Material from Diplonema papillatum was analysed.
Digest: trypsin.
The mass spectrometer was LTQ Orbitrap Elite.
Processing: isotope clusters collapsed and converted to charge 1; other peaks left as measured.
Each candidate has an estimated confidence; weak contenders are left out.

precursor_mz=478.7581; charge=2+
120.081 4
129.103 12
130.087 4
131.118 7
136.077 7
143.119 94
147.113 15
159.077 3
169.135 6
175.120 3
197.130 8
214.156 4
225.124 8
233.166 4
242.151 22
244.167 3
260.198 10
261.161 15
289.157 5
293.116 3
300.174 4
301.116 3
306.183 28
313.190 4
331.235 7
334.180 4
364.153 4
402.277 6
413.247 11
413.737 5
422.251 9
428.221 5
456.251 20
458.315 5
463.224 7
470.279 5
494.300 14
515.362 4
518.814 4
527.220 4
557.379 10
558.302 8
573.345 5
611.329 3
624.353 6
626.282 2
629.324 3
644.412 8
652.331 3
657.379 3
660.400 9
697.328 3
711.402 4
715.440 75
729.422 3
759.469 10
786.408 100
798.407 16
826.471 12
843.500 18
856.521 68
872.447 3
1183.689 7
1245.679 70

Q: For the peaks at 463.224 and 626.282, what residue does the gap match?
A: Subtraction gives 163.058, which matches the residue mass of tyrosine (Y) (163.063).

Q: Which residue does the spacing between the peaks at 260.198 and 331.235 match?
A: The spacing comes out at 71.037. That corresponds to alanine (A), residue mass 71.037.

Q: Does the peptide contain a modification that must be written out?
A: Yes - carbamidomethylation on the N-terminus.

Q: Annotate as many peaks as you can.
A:
129.103  y(1)-H2O
130.087  y(1)-NH3
136.077  immonium Y
143.119  a(1)
147.113  y(1)
260.198  y(2)
306.183  a(2)
331.235  y(3)
334.180  b(2)
364.153  int. EYA
463.224  b(3)
494.300  y(4)
527.220  int. YEYA
626.282  b(4)
697.328  b(5)
786.408  y(6)

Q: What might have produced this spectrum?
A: (cam)-LYEYALK
ID confidence: high, 90%
Also possible: -

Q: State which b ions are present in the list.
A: b2, b3, b4 and b5.